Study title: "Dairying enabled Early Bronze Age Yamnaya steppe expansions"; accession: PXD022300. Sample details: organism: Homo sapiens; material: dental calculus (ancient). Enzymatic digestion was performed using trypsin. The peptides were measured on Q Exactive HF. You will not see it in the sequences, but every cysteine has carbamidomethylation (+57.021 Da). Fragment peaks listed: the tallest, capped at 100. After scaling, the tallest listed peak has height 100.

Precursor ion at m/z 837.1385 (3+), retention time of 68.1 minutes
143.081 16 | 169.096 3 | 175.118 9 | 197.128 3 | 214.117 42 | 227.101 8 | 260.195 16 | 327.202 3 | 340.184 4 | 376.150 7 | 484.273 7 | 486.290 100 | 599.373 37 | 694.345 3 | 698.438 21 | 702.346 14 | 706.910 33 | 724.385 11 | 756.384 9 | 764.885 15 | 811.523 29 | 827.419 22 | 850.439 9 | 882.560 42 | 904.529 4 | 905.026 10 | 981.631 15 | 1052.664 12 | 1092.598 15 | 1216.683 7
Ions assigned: {"486.290": "y4", "882.560": "y8", "214.117": "b3", "599.373": "y5", "811.523": "y7", "698.438": "y6", "260.195": "y2", "143.081": "b2", "981.631": "y9", "764.885": "b16^2+", "702.346": "b7", "1052.664": "y10", "227.101": "internal PE", "376.150": "internal LN[Deamidated]M[Oxidation]", "904.529": "y18^2+", "340.184": "internal LPE", "327.202": "b4"}
Best match: AAALN[Deamidated]M[Oxidation]IPTKTGAAQ[Deamidated]AVALVLPELK
Reliability: probable
PTMs: deamidation on N5, oxidation on M6 and deamidation on Q15
Elemental formula: C112H193N27O35S
Theoretical neutral mass: 2508.3873 Da
Bonds covered: 12 of 24
Residues whose order the peaks leave open: N5-I7, P8-Q15, P22-E23, L24-K25